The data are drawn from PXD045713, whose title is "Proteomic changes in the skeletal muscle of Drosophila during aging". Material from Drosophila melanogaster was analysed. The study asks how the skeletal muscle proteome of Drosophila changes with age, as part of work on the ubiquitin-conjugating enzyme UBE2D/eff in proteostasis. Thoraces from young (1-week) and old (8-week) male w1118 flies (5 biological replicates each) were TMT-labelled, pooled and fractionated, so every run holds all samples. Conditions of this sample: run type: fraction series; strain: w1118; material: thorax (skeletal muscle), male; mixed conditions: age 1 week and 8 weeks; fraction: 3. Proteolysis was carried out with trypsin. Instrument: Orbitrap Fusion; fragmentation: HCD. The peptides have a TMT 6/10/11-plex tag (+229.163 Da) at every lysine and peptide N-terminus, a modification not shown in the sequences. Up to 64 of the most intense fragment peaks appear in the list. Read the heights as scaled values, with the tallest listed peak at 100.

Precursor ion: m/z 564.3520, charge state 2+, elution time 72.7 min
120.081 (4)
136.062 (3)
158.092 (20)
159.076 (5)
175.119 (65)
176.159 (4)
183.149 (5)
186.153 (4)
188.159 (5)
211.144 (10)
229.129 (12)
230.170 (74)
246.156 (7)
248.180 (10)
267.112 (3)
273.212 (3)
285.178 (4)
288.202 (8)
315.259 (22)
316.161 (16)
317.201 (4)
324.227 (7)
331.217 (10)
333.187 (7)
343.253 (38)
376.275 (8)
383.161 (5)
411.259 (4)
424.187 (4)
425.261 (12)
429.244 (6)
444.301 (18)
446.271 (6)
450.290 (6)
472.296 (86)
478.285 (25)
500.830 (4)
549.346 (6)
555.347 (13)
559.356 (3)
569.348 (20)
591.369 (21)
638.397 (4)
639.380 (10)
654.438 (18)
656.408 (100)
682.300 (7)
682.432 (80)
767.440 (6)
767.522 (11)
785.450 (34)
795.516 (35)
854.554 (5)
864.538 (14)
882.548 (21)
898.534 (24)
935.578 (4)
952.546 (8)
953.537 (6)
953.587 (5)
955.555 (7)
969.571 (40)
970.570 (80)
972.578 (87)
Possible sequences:
- LEPLLSAR: very strong, 99%
Modified residues: only the fixed ones
Precursor mass error: -1.6 ppm
Intensity explained: 66%
Bond coverage: 7 of 7
Taxon: Drosophila melanogaster
Labelled peaks: 175.119 is y(1); 246.156 is y(2); 333.187 is y(3); 446.271 is y(4); 559.356 is y(5); 656.408 is y(6); 785.450 is y(7); 343.253 is b(1); 472.296 is b(2); 569.348 is b(3); 682.432 is b(4); 795.516 is b(5); 882.548 is b(6); 953.587 is b(7); 158.092 is y(1)-NH3; 229.129 is y(2)-NH3; 316.161 is y(3)-NH3; 429.244 is y(4)-NH3; 638.397 is y(6)-H2O; 639.380 is y(6)-NH3; 767.440 is y(7)-H2O; 864.538 is b(6)-H2O; 935.578 is b(7)-H2O; 315.259 is a(1); 444.301 is a(2); 654.438 is a(4); 767.522 is a(5); 854.554 is a(6); 555.347 is precursor-H2O++; 159.076 is internal SA; 183.149 is internal PL-CO; 211.144 is internal PL; 324.227 is internal PLL; 411.259 is internal PLLS; 230.170 is intact tag